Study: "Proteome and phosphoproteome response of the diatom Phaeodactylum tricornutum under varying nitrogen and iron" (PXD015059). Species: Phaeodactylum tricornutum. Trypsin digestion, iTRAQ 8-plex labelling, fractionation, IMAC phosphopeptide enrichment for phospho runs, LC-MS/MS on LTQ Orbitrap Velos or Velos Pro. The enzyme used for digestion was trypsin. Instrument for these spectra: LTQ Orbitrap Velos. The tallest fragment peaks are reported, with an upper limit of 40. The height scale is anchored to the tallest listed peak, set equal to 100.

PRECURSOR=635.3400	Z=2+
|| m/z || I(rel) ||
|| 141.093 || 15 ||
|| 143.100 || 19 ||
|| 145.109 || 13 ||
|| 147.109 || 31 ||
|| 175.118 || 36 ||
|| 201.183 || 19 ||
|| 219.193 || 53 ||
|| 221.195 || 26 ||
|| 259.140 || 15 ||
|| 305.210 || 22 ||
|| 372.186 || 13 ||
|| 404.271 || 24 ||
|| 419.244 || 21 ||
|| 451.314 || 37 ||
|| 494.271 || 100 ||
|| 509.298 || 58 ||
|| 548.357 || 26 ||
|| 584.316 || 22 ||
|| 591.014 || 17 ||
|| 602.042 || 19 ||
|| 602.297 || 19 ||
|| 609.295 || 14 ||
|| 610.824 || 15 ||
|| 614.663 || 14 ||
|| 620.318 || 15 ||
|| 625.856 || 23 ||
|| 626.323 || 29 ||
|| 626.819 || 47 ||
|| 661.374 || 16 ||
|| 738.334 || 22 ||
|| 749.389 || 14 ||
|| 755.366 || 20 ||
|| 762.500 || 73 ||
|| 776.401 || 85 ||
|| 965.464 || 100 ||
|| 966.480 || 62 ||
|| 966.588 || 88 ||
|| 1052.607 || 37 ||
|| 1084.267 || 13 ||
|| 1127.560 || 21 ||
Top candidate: (itraq8)-NIEDAFTR (95%)
Mass error: -1.0 ppm
Bond coverage: 4 of 7
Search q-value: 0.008
Source protein: Peptidase C14 caspase domain-containing protein (PTTT1_LOCUS21816, A0A8J9TCA6)
Protein positions: 129-136
Species: Phaeodactylum tricornutum
Observed mass: 1268.665 Da
Order not shown by the fragments: N1-I2, A5-T7
Annotated peaks: 175.118 -> y_1 | 259.140 -> y_2-NH3 | 305.210 -> whole tag | 494.271 -> y_4 | 609.295 -> y_5 | 626.323 -> precursor-H2O^2 | 626.819 -> precursor-NH3^2 | 661.374 -> b_3 | 738.334 -> y_6 | 776.401 -> b_4